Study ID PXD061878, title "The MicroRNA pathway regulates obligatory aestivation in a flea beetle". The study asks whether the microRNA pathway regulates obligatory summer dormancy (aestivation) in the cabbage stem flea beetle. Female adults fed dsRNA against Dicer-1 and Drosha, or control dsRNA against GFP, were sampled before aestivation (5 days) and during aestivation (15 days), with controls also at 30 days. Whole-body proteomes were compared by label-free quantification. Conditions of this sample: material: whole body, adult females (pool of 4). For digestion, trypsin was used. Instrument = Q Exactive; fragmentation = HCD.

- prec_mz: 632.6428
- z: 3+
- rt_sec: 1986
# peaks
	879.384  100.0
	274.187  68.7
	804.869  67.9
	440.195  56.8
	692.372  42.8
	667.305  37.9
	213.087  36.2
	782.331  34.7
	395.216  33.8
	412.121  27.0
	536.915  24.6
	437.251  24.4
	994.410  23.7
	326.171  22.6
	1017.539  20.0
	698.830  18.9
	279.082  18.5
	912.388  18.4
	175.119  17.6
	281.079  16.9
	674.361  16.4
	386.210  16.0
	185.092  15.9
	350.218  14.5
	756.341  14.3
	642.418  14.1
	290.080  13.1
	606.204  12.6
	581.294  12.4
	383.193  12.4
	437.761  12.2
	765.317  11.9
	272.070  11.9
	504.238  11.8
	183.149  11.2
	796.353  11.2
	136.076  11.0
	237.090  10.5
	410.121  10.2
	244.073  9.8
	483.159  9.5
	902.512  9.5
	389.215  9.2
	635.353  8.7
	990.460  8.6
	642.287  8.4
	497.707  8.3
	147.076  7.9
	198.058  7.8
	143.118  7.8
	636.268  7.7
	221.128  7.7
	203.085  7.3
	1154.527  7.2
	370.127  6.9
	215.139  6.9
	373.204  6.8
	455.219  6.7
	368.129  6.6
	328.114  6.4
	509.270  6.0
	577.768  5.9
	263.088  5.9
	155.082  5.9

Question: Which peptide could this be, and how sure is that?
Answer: LVHSPTGPIDPDYDDVR
Conf.: near certain, 99%

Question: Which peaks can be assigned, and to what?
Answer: 136.076 [imm. Y] | 155.082 [GP internal] | 175.119 [y(1)+] | 185.092 [SP internal] | 213.087 [DP internal] | 274.187 [y(2)+] | 326.171 [PID internal] | 328.114 [DPD internal] | 350.218 [b(3)+] | 383.193 [GPID internal] | 386.210 [b(8)-H2O++] | 389.215 [y(3)+] | 395.216 [b(8)++] | 437.251 [b(4)+] | 440.195 [y(7)++] | 497.707 [y(8)++] | 504.238 [y(4)+] | 509.270 [b(10)++] | 581.294 [PTGPID internal] | 606.204 [PDYDD internal] | 635.353 [b(6)+] | 667.305 [y(5)+] | 674.361 [b(7)-H2O+] | 692.372 [b(7)+] | 782.331 [y(6)+] | 879.384 [y(7)+] | 902.512 [b(9)+] | 994.410 [y(8)+] | 1017.539 [b(10)+]

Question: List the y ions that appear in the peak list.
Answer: y1, y2, y3, y4, y5, y6, y7 and y8.